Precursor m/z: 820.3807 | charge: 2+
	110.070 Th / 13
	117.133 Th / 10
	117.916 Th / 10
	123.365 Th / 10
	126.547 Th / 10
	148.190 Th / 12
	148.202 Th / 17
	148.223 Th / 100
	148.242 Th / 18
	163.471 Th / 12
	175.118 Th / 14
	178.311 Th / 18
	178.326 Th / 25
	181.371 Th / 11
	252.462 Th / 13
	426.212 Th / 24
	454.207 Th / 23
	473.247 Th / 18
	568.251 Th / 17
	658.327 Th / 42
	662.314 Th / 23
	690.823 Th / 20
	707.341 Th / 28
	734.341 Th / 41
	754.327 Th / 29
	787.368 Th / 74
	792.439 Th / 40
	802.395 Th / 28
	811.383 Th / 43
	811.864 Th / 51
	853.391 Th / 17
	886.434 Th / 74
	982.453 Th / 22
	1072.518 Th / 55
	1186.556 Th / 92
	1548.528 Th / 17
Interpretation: TASGHNWVEGQGSGPR
Reliability: 0.99
PTMs: none
Chemical formula: C68H102N24O24
Precursor mass error: -1.8 ppm
Matched intensity: 65%
Measured neutral mass: 1638.747 Da
Residues whose order the peaks leave open: T1-A2, G10-Q11, G12-P15
Identified fragments: y11 at 1186.556; y8 at 787.368; y9 at 886.434; y10 at 1072.518; parent-NH3 2+ at 811.864; parent-H2O 2+ at 811.383; y7 at 658.327; y14 2+ at 734.341; b7 at 754.327; a5 at 426.212; y12 2+ at 662.314; b5 at 454.207; b9 at 982.453; y13 2+ at 690.823; y5 at 473.247; b6 at 568.251; b8 at 853.391; y1 at 175.118; immonium H at 110.070

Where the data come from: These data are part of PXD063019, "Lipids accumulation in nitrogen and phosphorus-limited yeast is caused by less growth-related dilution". The study covers Yarrowia lipolytica and Rhodotorula toruloides. Conditions of this sample: strain: IFO0880; material: cells; method: label-free data-dependent acquisition, Orbitrap Fusion Lumos. Protein digestion was performed with trypsin. These are HCD spectra.